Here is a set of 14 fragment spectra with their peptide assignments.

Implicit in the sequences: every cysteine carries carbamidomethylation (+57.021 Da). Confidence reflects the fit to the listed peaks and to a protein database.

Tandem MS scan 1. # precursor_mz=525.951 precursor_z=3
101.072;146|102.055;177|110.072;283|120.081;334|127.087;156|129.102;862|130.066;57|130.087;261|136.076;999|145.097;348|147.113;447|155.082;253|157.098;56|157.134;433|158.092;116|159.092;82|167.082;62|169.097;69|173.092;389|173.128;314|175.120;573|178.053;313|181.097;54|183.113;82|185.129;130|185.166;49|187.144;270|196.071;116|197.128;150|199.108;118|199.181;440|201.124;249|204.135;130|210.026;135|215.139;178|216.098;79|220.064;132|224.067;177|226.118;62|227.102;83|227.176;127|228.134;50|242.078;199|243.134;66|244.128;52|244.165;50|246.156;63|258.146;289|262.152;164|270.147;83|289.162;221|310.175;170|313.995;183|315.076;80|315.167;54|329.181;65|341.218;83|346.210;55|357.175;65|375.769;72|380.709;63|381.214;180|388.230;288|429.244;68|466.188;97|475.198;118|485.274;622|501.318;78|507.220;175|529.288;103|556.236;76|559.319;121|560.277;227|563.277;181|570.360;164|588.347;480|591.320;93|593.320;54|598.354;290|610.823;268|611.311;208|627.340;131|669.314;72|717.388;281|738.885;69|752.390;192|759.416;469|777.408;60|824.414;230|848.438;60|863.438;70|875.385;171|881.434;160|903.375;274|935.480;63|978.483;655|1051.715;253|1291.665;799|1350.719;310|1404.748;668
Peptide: KEAGVIPENTNIYK (confident)
Matched intensity: 28%
Organism: Trypanosoma brucei
Measured neutral mass: 1574.831 Da
Matched peaks: 147.113 -> y1 +K, 310.175 -> y2 +Y, 752.390 -> y6, 881.434 -> y7 +E, 978.483 -> y8 +P, 258.146 -> b2 +KE, 329.181 -> b3 +A, 485.274 -> b5 +GV, 598.354 -> b6 +I, 129.102 -> y1-H2O, 130.087 -> y1-NH3, 570.360 -> a6, 228.134 -> int(AGV), 341.218 -> int(AGVI), 357.175 -> int(EAGV), 556.236 -> int(PENTN), 669.314 -> int(PENTNI), 102.055 -> imm(E), 136.076 -> imm(Y)

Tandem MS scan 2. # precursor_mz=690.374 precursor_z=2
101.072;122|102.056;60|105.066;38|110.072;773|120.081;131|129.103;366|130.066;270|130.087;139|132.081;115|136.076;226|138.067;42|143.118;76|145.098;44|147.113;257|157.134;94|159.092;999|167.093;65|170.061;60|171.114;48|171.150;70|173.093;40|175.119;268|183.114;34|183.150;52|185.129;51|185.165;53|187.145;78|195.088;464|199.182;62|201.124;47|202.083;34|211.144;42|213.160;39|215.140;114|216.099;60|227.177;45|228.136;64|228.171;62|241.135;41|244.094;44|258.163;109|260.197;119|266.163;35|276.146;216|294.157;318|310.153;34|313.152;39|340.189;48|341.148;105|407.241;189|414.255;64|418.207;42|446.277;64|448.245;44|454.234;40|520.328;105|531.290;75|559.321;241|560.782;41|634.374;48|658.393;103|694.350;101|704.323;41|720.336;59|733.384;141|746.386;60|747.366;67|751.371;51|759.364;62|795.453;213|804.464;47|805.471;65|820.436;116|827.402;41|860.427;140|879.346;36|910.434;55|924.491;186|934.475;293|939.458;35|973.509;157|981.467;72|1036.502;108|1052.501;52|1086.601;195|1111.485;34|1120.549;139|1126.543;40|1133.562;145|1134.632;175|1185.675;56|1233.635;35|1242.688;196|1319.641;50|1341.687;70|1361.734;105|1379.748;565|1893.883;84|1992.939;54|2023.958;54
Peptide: HGVLLNGENWLK (confident)
Matched intensity: 55%
Organism: Trypanosoma brucei
Measured neutral mass: 1378.733 Da
Matched peaks: 147.113 -> y1 +K, 260.197 -> y2 +L, 446.277 -> y3 +W, 746.386 -> y6 +GEN, 860.427 -> y7 +N, 973.509 -> y8 +L, 1086.601 -> y9 +L, 1185.675 -> y10 +V, 1242.688 -> y11 +G, 195.088 -> b2 +HG, 294.157 -> b3 +V, 407.241 -> b4 +L, 520.328 -> b5 +L, 634.374 -> b6 +N, 820.436 -> b8 +GE, 934.475 -> b9 +N, 1120.549 -> b10 +W, 560.782 -> b10^2+, 1233.635 -> b11 +L, 129.103 -> y1-H2O, 130.087 -> y1-NH3, 276.146 -> b3-H2O, 167.093 -> a2, 266.163 -> a3, 1379.748 -> precursor, 185.165 -> int(VL-CO), 199.182 -> int(LL-CO), 213.160 -> int(VL), 216.099 -> int(EN-CO), 227.177 -> int(LL), 228.136 -> int(LN), 244.094 -> int(EN), 102.056 -> imm(E), 110.072 -> imm(H), 159.092 -> imm(W)

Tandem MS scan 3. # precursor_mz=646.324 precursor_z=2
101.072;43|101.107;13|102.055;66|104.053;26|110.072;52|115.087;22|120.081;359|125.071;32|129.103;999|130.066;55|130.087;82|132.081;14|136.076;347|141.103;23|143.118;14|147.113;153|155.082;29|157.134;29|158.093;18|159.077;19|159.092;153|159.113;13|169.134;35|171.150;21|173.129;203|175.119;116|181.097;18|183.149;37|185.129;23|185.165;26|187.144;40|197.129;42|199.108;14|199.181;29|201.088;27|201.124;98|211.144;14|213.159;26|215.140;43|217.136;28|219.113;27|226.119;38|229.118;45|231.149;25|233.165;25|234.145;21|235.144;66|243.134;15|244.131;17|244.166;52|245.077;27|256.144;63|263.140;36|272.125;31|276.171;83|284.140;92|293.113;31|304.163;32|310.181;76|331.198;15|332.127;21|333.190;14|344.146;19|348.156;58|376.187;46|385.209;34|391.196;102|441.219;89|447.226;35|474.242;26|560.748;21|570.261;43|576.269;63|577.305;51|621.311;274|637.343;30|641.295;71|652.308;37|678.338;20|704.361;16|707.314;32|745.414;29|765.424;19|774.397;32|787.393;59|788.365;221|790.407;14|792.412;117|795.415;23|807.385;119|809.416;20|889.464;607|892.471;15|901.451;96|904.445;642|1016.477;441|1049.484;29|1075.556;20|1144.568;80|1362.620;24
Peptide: FKDIFAEMYK (confident)
Matched intensity: 44%
Organism: Trypanosoma brucei
Measured neutral mass: 1290.633 Da
Matched peaks: 147.113 -> y1 +K, 310.181 -> y2 +Y, 441.219 -> y3 +M, 570.261 -> y4 +E, 641.295 -> y5 +A, 788.365 -> y6 +F, 901.451 -> y7 +I, 1016.477 -> y8 +D, 1144.568 -> y9 +K, 276.171 -> b2 +FK, 391.196 -> b3 +D, 129.103 -> y1-H2O, 130.087 -> y1-NH3, 332.127 -> int(AEM), 348.156 -> int(FAE), 376.187 -> int(DIF), 447.226 -> int(DIFA), 101.107 -> imm(K), 102.055 -> imm(E), 104.053 -> imm(M), 120.081 -> imm(F), 136.076 -> imm(Y)

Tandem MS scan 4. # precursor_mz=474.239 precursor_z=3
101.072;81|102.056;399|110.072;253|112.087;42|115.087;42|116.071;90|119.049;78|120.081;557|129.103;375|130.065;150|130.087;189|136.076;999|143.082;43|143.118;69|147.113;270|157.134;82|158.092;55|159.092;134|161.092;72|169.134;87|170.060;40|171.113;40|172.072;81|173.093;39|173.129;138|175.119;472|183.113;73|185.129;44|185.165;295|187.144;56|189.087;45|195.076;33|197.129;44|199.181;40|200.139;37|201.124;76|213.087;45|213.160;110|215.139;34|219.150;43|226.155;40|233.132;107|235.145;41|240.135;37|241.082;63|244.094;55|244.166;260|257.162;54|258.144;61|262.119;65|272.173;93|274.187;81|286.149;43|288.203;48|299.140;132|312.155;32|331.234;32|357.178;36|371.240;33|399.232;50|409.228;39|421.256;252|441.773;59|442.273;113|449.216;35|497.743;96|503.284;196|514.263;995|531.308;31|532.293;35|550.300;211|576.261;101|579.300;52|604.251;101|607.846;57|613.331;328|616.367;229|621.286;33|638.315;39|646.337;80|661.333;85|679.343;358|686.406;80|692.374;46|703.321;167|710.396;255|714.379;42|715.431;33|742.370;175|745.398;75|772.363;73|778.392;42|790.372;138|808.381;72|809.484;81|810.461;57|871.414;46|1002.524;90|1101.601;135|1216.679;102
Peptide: REIDVEEEFVR (confident)
Matched intensity: 36%
Organism: Trypanosoma brucei
Measured neutral mass: 1419.695 Da
Matched peaks: 175.119 -> y1 +R, 274.187 -> y2 +V, 421.256 -> y3 +F, 550.300 -> y4 +E, 679.343 -> y5 +E, 808.381 -> y6 +E, 286.149 -> b2 +RE, 399.232 -> b3 +I, 514.263 -> b4 +D, 613.331 -> b5 +V, 742.370 -> b6 +E, 871.414 -> b7 +E, 158.092 -> y1-NH3, 257.162 -> y2-NH3, 532.293 -> y4-H2O, 661.333 -> y5-H2O, 790.372 -> y6-H2O, 371.240 -> a3, 714.379 -> a6, 102.056 -> imm(E), 112.087 -> imm(R-NH3), 120.081 -> imm(F)

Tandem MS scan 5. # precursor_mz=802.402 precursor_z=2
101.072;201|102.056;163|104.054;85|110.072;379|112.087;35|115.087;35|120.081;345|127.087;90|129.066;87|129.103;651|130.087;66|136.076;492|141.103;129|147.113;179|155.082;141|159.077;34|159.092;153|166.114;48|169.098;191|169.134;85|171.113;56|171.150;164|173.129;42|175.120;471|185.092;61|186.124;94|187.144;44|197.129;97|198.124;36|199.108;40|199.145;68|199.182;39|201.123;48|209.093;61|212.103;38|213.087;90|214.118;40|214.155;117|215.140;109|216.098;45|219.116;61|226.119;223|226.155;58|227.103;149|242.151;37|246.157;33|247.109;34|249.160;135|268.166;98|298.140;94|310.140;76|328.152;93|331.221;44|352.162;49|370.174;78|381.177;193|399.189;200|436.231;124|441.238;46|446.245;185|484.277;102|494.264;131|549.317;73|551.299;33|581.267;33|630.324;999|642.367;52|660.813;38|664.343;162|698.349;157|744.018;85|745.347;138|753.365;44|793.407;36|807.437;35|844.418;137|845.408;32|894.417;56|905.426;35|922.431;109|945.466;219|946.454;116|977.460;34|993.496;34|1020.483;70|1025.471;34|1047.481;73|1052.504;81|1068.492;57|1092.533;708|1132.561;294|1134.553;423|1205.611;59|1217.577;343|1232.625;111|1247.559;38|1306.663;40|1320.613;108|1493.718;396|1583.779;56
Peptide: APETIFTVDPATGER (confident)
Matched intensity: 34%
Organism: Trypanosoma brucei
Measured neutral mass: 1602.789 Da
Matched peaks: 175.120 -> y1 +R, 630.324 -> y6, 745.347 -> y7 +D, 844.418 -> y8 +V, 945.466 -> y9 +T, 1092.533 -> y10 +F, 1205.611 -> y11 +I, 1306.663 -> y12 +T, 169.098 -> b2 +AP, 298.140 -> b3 +E, 399.189 -> b4 +T, 381.177 -> b4-H2O, 494.264 -> b5-H2O, 141.103 -> a2, 793.407 -> precursor-H2O^2+, 310.140 -> int(PET-H2O), 328.152 -> int(PET), 441.238 -> int(PETI), 102.056 -> imm(E), 112.087 -> imm(R-NH3), 120.081 -> imm(F)

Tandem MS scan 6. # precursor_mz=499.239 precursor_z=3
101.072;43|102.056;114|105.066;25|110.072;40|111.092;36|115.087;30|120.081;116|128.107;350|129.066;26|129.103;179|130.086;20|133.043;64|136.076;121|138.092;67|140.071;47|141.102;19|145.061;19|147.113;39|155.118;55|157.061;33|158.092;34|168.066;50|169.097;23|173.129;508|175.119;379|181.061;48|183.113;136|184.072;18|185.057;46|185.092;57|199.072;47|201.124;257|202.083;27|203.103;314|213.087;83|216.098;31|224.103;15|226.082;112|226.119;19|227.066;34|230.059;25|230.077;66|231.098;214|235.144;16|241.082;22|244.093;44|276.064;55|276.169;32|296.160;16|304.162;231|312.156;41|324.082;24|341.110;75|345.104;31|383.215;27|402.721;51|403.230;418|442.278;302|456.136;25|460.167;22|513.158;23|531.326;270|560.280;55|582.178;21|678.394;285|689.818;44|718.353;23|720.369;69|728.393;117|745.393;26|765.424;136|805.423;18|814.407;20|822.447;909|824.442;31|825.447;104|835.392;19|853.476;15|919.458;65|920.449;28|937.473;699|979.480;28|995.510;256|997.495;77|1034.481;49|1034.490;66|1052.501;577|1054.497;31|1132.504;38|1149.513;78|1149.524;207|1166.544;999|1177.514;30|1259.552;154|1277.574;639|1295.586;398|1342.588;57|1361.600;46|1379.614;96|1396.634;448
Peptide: VTENDDGSFKVER (confident)
Matched intensity: 72%
Measured neutral mass: 1494.695 Da
Matched peaks: 175.119 -> y1 +R, 304.162 -> y2 +E, 403.230 -> y3 +V, 531.326 -> y4 +K, 678.394 -> y5 +F, 765.424 -> y6 +S, 383.215 -> y6^2+, 822.447 -> y7 +G, 937.473 -> y8 +D, 1052.501 -> y9 +D, 1166.544 -> y10 +N, 1295.586 -> y11 +E, 1396.634 -> y12 +T, 201.124 -> b2 +VT, 158.092 -> y1-NH3, 805.423 -> y7-NH3, 402.721 -> y7-H2O^2+, 919.458 -> y8-H2O, 920.449 -> y8-NH3, 1034.490 -> y9-H2O, 1149.513 -> y10-NH3, 1277.574 -> y11-H2O, 1379.614 -> y12-NH3, 689.818 -> y12-H2O^2+, 183.113 -> b2-H2O, 312.156 -> b3-H2O, 173.129 -> a2, 145.061 -> int(GS), 202.083 -> int(ND-CO), 203.103 -> int(TE-CO), 213.087 -> int(TE-H2O), 216.098 -> int(EN-CO), 226.082 -> int(EN-H2O), 230.077 -> int(ND), 231.098 -> int(TE), 244.093 -> int(EN), 276.169 -> int(FK), 345.104 -> int(NDD), 460.167 -> int(TEND), 102.056 -> imm(E), 120.081 -> imm(F)

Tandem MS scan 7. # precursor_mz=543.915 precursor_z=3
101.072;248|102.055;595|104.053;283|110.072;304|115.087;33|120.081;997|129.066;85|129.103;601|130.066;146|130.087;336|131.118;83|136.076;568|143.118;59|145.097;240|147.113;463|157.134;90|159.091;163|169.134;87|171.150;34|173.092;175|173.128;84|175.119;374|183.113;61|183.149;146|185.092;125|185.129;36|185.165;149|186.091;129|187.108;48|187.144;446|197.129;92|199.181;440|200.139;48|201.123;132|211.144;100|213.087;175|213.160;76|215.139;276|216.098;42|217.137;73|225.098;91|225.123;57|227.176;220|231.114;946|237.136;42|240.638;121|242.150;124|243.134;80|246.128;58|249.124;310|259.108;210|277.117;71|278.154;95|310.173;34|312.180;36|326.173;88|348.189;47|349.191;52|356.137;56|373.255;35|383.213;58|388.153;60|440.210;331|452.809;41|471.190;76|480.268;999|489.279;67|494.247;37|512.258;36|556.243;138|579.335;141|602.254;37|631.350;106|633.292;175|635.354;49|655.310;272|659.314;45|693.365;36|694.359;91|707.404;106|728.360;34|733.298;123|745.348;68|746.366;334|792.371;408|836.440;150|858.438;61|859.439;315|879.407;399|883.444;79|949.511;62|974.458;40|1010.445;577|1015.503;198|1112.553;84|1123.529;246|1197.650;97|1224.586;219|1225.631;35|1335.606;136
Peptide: EFETLMSHVDYMK (confident)
Matched intensity: 43%
Organism: Trypanosoma brucei
Measured neutral mass: 1628.723 Da
Matched peaks: 147.113 -> y1 +K, 278.154 -> y2 +M, 556.243 -> y4 +DY, 655.310 -> y5 +V, 792.371 -> y6 +H, 879.407 -> y7 +S, 440.210 -> y7^2+, 1010.445 -> y8 +M, 1123.529 -> y9 +L, 1224.586 -> y10 +T, 277.117 -> b2 +EF, 129.103 -> y1-H2O, 130.087 -> y1-NH3, 1335.606 -> y11-H2O, 259.108 -> b2-H2O, 388.153 -> b3-H2O, 102.055 -> a1, 249.124 -> a2, 356.137 -> int(MSH), 104.053 -> imm(M), 110.072 -> imm(H), 120.081 -> imm(F), 136.076 -> imm(Y)

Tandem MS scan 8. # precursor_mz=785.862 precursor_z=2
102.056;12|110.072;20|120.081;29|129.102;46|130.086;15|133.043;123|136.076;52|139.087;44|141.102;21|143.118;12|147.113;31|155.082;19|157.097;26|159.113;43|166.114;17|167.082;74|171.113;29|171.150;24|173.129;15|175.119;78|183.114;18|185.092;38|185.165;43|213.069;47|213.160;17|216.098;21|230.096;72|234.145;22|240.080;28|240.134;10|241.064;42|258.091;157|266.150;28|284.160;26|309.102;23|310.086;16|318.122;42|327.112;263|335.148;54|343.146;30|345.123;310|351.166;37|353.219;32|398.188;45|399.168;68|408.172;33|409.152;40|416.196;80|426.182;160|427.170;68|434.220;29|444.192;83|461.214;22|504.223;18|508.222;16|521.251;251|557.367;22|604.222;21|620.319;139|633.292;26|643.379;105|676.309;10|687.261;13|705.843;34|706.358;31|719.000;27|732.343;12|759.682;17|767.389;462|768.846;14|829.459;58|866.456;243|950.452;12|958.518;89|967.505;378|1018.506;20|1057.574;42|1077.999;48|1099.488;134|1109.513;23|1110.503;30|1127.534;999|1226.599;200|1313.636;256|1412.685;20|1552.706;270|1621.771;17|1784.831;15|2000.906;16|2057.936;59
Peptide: CPSVCTVFVSVCR (confident)
Matched intensity: 69%
Organism: Trypanosoma brucei
Measured neutral mass: 1569.709 Da
Matched peaks: 175.119 -> y1 +R, 335.148 -> y2 +C, 434.220 -> y3 +V, 521.251 -> y4 +S, 620.319 -> y5 +V, 767.389 -> y6 +F, 866.456 -> y7 +V, 967.505 -> y8 +T, 1127.534 -> y9 +C, 1226.599 -> y10 +V, 1313.636 -> y11 +S, 705.843 -> y12^2+ +P, 258.091 -> b2 +CP, 345.123 -> b3 +S, 444.192 -> b4 +V, 604.222 -> b5 +C, 318.122 -> y2-NH3, 504.223 -> y4-NH3, 1110.503 -> y9-NH3, 240.080 -> b2-H2O, 327.112 -> b3-H2O, 426.182 -> b4-H2O, 687.261 -> b6-H2O, 133.043 -> a1, 230.096 -> a2, 416.196 -> a4, 157.097 -> int(PS-CO), 167.082 -> int(PS-H2O), 185.092 -> int(PS), 266.150 -> int(PSV-H2O), 284.160 -> int(PSV), 508.222 -> int(CTVF), 120.081 -> imm(F)

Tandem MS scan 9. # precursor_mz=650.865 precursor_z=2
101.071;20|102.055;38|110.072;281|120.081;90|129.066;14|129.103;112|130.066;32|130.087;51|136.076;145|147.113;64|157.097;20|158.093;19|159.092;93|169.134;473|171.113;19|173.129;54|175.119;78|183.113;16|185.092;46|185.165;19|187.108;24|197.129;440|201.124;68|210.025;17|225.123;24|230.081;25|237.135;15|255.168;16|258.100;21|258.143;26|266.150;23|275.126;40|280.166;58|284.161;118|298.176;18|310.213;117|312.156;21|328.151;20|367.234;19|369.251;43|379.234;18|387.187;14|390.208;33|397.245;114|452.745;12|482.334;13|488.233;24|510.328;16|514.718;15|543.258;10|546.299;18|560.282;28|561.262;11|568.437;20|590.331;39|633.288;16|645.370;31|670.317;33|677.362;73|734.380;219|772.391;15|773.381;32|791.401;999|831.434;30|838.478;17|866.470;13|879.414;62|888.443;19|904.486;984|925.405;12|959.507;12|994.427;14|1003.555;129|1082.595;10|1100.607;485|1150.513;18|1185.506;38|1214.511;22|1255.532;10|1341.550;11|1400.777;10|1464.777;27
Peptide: ISPVLGGSTVSQR (confident)
Matched intensity: 73%
Organism: Trypanosoma brucei
Measured neutral mass: 1299.715 Da
Matched peaks: 175.119 -> y1 +R, 390.208 -> y3 +SQ, 590.331 -> y5 +TV, 677.362 -> y6 +S, 734.380 -> y7 +G, 791.401 -> y8 +G, 904.486 -> y9 +L, 452.745 -> y9^2+, 1003.555 -> y10 +V, 1100.607 -> y11 +P, 201.124 -> b2 +IS, 298.176 -> b3 +P, 397.245 -> b4 +V, 510.328 -> b5 +L, 158.093 -> y1-NH3, 1082.595 -> y11-H2O, 183.113 -> b2-H2O, 280.166 -> b3-H2O, 379.234 -> b4-H2O, 173.129 -> a2, 369.251 -> a4, 482.334 -> a5, 157.097 -> int(SP-CO), 169.134 -> int(PV-CO), 171.113 -> int(LG), 185.092 -> int(SP), 187.108 -> int(VS), 197.129 -> int(PV), 266.150 -> int(SPV-H2O), 284.161 -> int(SPV), 310.213 -> int(PVL), 367.234 -> int(PVLG), 101.071 -> imm(Q)

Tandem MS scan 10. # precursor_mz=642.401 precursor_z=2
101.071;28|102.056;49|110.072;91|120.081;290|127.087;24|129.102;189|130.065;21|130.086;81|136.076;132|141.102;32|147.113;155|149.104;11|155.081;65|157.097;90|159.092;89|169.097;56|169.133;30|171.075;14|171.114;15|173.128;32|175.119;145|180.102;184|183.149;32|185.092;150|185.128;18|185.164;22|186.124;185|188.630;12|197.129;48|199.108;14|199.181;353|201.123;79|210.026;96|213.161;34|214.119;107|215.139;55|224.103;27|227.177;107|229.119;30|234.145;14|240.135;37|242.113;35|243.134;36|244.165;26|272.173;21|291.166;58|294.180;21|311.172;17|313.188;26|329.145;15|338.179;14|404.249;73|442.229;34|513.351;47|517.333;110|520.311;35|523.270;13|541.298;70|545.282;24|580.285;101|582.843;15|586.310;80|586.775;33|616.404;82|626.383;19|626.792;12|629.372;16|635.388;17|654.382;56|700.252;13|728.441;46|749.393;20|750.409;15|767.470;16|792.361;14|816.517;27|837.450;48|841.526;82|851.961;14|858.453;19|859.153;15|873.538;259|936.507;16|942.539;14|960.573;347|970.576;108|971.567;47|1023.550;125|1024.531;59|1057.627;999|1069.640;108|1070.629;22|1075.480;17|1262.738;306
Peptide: ILPSGSLVLLGSK (confident)
Matched intensity: 43%
Organism: Trypanosoma brucei
Measured neutral mass: 1282.787 Da
Matched peaks: 147.113 -> y1 +K, 234.145 -> y2 +S, 291.166 -> y3 +G, 404.249 -> y4 +L, 517.333 -> y5 +L, 616.404 -> y6 +V, 816.517 -> y8 +SL, 873.538 -> y9 +G, 960.573 -> y10 +S, 1057.627 -> y11 +P, 227.177 -> b2 +IL, 767.470 -> b8, 129.102 -> y1-H2O, 130.086 -> y1-NH3, 520.311 -> y11-H2O^2+, 199.181 -> a2, 224.103 -> int(PSG-H2O), 242.113 -> int(PSG), 329.145 -> int(PSGS), 442.229 -> int(PSGSL), 541.298 -> int(PSGSLV)

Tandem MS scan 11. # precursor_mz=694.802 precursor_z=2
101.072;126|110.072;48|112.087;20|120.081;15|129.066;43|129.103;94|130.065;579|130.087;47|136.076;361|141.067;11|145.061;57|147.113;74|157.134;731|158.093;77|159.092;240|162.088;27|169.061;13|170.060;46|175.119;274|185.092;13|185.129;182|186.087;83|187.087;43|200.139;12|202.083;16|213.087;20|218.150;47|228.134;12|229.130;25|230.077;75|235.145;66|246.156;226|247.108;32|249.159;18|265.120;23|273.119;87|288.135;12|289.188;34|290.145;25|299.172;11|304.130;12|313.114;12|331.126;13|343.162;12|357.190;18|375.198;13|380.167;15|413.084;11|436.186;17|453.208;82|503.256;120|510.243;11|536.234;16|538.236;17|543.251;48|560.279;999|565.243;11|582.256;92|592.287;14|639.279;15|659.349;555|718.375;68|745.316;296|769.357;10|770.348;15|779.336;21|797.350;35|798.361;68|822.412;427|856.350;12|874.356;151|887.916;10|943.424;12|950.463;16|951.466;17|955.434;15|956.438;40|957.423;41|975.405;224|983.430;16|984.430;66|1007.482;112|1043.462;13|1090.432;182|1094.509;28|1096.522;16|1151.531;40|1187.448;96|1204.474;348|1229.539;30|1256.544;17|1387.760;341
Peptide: AINDTEYEYDR (confident)
Matched intensity: 37%
Organism: Trypanosoma brucei
Measured neutral mass: 1387.589 Da
Matched peaks: 175.119 -> y1 +R, 290.145 -> y2 +D, 453.208 -> y3 +Y, 582.256 -> y4 +E, 745.316 -> y5 +Y, 874.356 -> y6 +E, 975.405 -> y7 +T, 1090.432 -> y8 +D, 1204.474 -> y9 +N, 185.129 -> b2 +AI, 299.172 -> b3 +N, 158.093 -> y1-NH3, 273.119 -> y2-NH3, 436.186 -> y3-NH3, 856.350 -> y6-H2O, 1187.448 -> y9-NH3, 157.134 -> a2, 313.114 -> int(NDT-H2O), 331.126 -> int(NDT), 343.162 -> int(IND), 112.087 -> imm(R-NH3), 136.076 -> imm(Y)

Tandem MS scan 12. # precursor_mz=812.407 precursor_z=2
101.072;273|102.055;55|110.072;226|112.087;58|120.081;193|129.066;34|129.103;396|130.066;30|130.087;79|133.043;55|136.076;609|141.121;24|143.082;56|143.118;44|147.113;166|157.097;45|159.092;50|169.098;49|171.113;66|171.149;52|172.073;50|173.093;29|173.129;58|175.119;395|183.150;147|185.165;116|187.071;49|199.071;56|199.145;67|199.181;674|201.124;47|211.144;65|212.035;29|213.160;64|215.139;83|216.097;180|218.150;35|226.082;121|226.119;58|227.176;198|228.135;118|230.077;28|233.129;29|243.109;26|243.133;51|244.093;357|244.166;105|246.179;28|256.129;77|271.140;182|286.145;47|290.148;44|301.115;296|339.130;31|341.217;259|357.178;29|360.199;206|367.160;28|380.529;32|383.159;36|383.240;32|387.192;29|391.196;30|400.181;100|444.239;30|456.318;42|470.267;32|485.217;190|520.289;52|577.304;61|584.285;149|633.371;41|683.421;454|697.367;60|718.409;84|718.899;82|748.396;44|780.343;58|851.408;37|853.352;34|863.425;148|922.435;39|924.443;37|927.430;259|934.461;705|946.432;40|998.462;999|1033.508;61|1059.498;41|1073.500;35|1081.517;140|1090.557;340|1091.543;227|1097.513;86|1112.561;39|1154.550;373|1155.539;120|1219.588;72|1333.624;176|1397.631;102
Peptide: IINEGVADDIVYM[+15.9949]R (confident)
Matched intensity: 50%
Organism: Trypanosoma brucei
Measured neutral mass: 1622.799 Da
Matched peaks: 175.119 -> y1 +R, 485.217 -> y3 +YM[+15.9949], 584.285 -> y4 +V, 697.367 -> y5 +I, 998.462 -> y8 +ADD, 1097.513 -> y9 +V, 1154.550 -> y10 +G, 1397.631 -> y12 +NE, 227.176 -> b2 +II, 341.217 -> b3 +N, 470.267 -> b4 +E, 927.430 -> b9, 520.289 -> y4-CH4SO, 633.371 -> y5-CH4SO, 748.396 -> y6-CH4SO, 863.425 -> y7-CH4SO, 934.461 -> y8-CH4SO, 1090.557 -> y10-CH4SO, 1219.588 -> y11-CH4SO, 199.181 -> a2, 228.135 -> int(GVA), 301.115 -> int(NEG), 357.178 -> int(INE), 400.181 -> int(NEGV), 102.055 -> imm(E), 112.087 -> imm(R-NH3), 136.076 -> imm(Y)

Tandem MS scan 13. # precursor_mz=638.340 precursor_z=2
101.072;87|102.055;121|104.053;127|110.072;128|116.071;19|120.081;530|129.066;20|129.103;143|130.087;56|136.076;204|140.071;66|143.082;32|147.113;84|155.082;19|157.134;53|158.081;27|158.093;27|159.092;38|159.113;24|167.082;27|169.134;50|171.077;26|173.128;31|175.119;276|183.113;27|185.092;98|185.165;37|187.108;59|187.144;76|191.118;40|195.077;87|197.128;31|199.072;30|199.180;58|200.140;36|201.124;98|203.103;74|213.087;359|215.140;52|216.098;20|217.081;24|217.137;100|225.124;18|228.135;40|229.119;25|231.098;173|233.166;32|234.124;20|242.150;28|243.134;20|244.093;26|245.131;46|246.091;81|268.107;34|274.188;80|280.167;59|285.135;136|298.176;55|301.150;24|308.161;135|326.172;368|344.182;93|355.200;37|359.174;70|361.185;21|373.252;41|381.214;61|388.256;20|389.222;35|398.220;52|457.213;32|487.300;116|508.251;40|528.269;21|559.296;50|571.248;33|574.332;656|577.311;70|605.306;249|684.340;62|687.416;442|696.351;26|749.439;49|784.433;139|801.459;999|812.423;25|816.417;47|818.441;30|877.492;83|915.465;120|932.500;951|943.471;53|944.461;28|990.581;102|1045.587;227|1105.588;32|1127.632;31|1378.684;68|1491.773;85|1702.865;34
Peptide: ETIMNLSNVVR (confident)
Matched intensity: 60%
Organism: Trypanosoma brucei
Measured neutral mass: 1274.665 Da
Matched peaks: 175.119 -> y1 +R, 274.188 -> y2 +V, 373.252 -> y3 +V, 487.300 -> y4 +N, 574.332 -> y5 +S, 687.416 -> y6 +L, 801.459 -> y7 +N, 932.500 -> y8 +M, 1045.587 -> y9 +I, 231.098 -> b2 +ET, 344.182 -> b3 +I, 158.093 -> y1-NH3, 784.433 -> y7-NH3, 915.465 -> y8-NH3, 213.087 -> b2-H2O, 326.172 -> b3-H2O, 457.213 -> b4-H2O, 684.340 -> b6-H2O, 102.055 -> a1, 203.103 -> a2, 173.128 -> int(LS-CO), 183.113 -> int(LS-H2O), 187.144 -> int(TI-CO), 197.128 -> int(TI-H2O), 200.140 -> int(NL-CO), 201.124 -> int(LS), 215.140 -> int(TI), 217.137 -> int(IM-CO), 228.135 -> int(NL), 245.131 -> int(IM), 246.091 -> int(MN), 301.150 -> int(SNV), 359.174 -> int(IMN), 104.053 -> imm(M)

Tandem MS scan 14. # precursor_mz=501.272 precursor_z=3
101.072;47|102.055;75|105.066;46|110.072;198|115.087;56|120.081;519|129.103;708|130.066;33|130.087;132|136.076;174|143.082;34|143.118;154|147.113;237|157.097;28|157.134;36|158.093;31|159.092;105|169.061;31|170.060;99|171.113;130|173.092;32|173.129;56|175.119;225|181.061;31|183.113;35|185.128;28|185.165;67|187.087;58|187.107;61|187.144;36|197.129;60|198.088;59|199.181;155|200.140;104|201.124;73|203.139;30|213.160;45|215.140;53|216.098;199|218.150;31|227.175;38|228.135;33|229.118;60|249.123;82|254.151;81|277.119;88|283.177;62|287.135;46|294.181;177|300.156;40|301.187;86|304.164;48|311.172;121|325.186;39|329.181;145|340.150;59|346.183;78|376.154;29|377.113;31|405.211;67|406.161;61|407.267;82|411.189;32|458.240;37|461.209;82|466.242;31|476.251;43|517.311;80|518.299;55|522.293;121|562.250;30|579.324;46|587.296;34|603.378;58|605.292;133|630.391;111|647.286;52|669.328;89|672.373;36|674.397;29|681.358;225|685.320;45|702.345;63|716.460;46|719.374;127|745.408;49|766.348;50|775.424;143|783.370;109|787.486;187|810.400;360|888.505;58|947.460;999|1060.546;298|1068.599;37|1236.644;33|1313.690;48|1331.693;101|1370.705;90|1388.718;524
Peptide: LGGTLIHEYLTER (confident)
Matched intensity: 44%
Measured neutral mass: 1500.794 Da
Matched peaks: 175.119 -> y1 +R, 304.164 -> y2 +E, 405.211 -> y3 +T, 518.299 -> y4 +L, 681.358 -> y5 +Y, 810.400 -> y6 +E, 947.460 -> y7 +H, 1060.546 -> y8 +I, 1331.693 -> y11 +GTL, 1388.718 -> y12 +G, 171.113 -> b2 +LG, 228.135 -> b3 +G, 329.181 -> b4 +T, 158.093 -> y1-NH3, 287.135 -> y2-NH3, 1313.690 -> y11-H2O, 1370.705 -> y12-H2O, 311.172 -> b4-H2O, 674.397 -> b7-H2O, 143.118 -> a2, 200.140 -> a3, 301.187 -> a4, 198.088 -> int(GGT-H2O), 216.098 -> int(GGT), 102.055 -> imm(E), 110.072 -> imm(H), 136.076 -> imm(Y)

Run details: Biological source: Trypanosoma brucei. Proteolysis: trypsin. Instrument for these spectra: Q Exactive. Processing: isotope clusters collapsed and converted to charge 1; other peaks left as measured.